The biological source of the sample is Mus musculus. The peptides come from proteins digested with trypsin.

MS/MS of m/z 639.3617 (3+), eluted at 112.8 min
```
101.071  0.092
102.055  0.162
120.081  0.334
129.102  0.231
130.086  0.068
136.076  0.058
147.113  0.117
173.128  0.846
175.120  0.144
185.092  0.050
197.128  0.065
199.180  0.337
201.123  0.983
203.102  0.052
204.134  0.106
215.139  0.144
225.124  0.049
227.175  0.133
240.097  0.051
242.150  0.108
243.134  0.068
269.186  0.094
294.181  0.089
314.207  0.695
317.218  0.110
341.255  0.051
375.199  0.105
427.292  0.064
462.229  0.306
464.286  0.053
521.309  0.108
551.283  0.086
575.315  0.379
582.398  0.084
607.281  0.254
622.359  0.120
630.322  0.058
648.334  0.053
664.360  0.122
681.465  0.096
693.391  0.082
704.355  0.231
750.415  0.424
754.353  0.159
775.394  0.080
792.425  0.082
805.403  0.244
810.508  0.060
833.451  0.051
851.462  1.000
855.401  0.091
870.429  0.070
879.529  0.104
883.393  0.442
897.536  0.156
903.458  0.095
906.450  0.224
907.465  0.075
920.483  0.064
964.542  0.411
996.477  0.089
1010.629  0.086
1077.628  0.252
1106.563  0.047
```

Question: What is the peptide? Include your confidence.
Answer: KLVLQVESLTTELSAER 99%

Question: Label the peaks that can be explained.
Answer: Imm-Q at 101.071, Imm-E at 102.055, y1 at 175.120, b3 at 341.255, y3 at 375.199, y4 at 462.229, y5 at 575.315, b5 at 582.398, b6 at 681.465, y6 at 704.355, y7 at 805.403, b7 at 810.508, b8-H2O at 879.529, b8 at 897.536, y8 at 906.450, b9 at 1010.629, y10 at 1106.563
Likely co-fragmented peptide: SILITGATGFLGK (2+), giving y1 at 147.113, b2 at 201.123, y2 at 204.134, b3 at 314.207, y3 at 317.218, b4 at 427.292, y4 at 464.286, y5 at 521.309, y6 at 622.359, y7 at 693.391, y8 at 750.415, y9 at 851.462, y10 at 964.542, y11 at 1077.628